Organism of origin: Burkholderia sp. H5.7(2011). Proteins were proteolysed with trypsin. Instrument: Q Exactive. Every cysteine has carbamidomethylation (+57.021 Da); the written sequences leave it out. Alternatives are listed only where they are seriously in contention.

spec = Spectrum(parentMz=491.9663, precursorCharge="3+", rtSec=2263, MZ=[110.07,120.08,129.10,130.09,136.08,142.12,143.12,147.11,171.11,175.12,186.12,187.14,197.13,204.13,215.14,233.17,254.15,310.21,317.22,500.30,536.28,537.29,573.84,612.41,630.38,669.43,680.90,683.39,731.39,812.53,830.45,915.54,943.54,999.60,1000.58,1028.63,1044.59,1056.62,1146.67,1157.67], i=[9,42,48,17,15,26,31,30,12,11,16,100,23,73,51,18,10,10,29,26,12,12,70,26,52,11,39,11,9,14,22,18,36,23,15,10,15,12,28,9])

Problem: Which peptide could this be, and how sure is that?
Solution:
* ITIFSSRPGVVIGK (prob. 0.99)

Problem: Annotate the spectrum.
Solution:
* 147.11 = y1
* 204.13 = y2
* 317.22 = y3
* 669.43 = y7
* 999.60 = y10
* 500.30 = y10^2
* 1146.67 = y11
* 573.84 = y11^2
* 630.38 = y12^2
* 680.90 = y13^2
* 215.14 = b2
* 1157.67 = b11
* 129.10 = y1-H2O
* 130.09 = y1-NH3
* 186.12 = y2-H2O
* 197.13 = b2-H2O
* 310.21 = b3-H2O
* 187.14 = a2
* 143.12 = internal IG-CO
* 171.11 = internal IG
* 254.15 = internal PGV
* 120.08 = F immonium

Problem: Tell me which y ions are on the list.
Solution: y1, y2, y3, y7, y10, y11, y12 and y13.

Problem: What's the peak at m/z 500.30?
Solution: The signal at m/z 500.30 is annotated y10^2: the last 10 residues (SSRPGVVIGK), charge 2+.

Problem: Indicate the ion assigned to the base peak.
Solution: mz=187.14; ion=a2; description=the first 2 residues (IT), charge 1+, minus CO

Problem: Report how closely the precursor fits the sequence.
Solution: Error in ppm: +3.8 (calculated m/z 491.9644).